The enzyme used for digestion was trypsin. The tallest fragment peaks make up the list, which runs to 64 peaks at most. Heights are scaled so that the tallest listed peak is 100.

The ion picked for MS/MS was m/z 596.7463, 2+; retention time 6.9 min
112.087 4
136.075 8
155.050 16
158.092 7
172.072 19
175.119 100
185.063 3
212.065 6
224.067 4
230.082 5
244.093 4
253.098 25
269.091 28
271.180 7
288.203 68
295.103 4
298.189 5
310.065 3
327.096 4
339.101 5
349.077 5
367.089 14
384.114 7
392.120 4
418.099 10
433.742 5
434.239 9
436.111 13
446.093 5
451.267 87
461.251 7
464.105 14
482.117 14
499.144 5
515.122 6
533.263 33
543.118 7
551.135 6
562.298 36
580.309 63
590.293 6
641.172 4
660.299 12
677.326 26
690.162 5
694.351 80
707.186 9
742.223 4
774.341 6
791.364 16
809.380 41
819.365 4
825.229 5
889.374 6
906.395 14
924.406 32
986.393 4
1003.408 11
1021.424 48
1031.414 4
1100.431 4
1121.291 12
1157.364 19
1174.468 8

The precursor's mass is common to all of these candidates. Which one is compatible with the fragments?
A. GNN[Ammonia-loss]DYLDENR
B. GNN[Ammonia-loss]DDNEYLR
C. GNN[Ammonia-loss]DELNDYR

GNN[Ammonia-loss]DDNEYLR, candidate B. Match counts for b and y ions: 7 for A, 13 for B and 7 for C.

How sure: 0.90
Assignments: 112.09: imm. R-17; 136.08: imm. Y; 158.09: y1-17; 172.07: b2; 175.12: y1; 212.07: internal-NN[Ammonia-loss]; 244.09: internal-NE; 269.09: b3; 271.18: y2-17; 288.20: y2; 327.10: internal-NN[Ammonia-loss]D; 367.09: b4-17; 384.11: b4; 434.24: y3-17; 451.27: y3; 482.12: b5-17; 499.14: b5; 562.30: y4-18; 580.31: y4; 677.33: y5-17; 694.35: y5; 742.22: b7; 791.36: y6-18; 809.38: y6; 906.40: y7-18; 924.41: y7; 1003.41: y8-18; 1021.42: y8